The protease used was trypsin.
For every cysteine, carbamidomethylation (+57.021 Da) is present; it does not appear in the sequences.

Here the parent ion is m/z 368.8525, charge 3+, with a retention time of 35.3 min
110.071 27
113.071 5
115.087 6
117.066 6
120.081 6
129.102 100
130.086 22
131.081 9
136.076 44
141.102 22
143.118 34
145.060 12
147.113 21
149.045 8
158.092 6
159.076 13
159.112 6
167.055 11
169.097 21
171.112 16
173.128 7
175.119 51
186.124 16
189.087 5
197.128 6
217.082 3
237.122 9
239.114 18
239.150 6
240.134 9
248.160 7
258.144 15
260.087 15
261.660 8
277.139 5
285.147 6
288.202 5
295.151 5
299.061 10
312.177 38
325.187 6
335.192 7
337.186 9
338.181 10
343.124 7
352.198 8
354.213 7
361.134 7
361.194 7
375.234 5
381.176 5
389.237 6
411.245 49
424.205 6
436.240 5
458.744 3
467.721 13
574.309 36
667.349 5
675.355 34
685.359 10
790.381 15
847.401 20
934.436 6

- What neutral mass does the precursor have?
  By the relation M = (m/z − 1.00728) × 3, M is 1103.536 Da.

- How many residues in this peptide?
  Number of residues: 10.

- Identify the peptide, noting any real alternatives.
  VASGDTYVHR [near certain]

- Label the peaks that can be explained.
  y1: 175.12
y3: 411.25
immonium Y: 136.08
y2: 312.18
y4: 574.31
a2: 143.12
y5: 675.36
immonium H: 110.07
y7: 847.40
b2: 171.11
int(SGD): 260.09
y6: 790.38
b3: 258.14
y8++: 467.72
int(AS): 159.08
int(SG): 145.06
y5++: 338.18
int(AS-CO): 131.08
b3-H2O: 240.13
int(SGDT): 361.13
int(SG-CO): 117.07
y1-NH3: 158.09
y8: 934.44
y7++: 424.21
int(DT-CO): 189.09
y2-NH3: 295.15
int(DT): 217.08

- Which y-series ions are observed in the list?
  y1, y2, y3, y4, y5, y6, y7 and y8.

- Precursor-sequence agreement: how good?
  The error is -0.3 ppm relative to the theoretical m/z of 368.8526.

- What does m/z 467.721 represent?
  The peak at m/z 467.721 comes from y8++, that is, the last 8 residues (SGDTYVHR), charge 2+.

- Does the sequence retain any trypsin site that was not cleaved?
  It has none.